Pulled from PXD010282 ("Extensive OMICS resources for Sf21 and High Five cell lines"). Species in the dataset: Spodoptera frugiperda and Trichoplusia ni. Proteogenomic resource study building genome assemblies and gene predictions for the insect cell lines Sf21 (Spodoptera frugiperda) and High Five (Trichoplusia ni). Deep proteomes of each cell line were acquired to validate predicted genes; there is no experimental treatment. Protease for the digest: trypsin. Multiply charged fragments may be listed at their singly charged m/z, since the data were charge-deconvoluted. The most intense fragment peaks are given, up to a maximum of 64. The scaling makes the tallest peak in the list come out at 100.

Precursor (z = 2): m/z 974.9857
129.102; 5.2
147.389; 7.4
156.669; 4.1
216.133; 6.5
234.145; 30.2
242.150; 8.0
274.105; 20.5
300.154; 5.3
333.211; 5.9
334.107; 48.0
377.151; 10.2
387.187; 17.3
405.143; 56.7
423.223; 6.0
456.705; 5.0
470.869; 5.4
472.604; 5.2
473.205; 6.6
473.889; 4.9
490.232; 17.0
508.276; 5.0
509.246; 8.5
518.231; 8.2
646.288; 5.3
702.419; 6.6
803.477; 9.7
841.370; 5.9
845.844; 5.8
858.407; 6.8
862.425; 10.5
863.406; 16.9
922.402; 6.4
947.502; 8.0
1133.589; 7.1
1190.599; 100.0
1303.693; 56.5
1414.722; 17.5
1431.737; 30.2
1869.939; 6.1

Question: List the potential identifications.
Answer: MSDAIQLGSNETQQLVSK (99%)

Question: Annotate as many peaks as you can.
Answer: y2 at 234.15; y3 at 333.21; y6 at 702.42; y7 at 803.48; y10 at 1133.59; y11 at 1190.60; y12 at 1303.69; y13 at 1431.74; b3 at 334.11; b4 at 405.14; b5 at 518.23; b6 at 646.29; y1-H2O at 129.10; y2-H2O at 216.13; y13-NH3 at 1414.72; a4 at 377.15; a5 at 490.23; int(IQ) at 242.15; int(SDA) at 274.11; int(DAI) at 300.15; int(SDAI) at 387.19

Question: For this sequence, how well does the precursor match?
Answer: From the calculated m/z, 974.9859, an error of -0.2 ppm follows.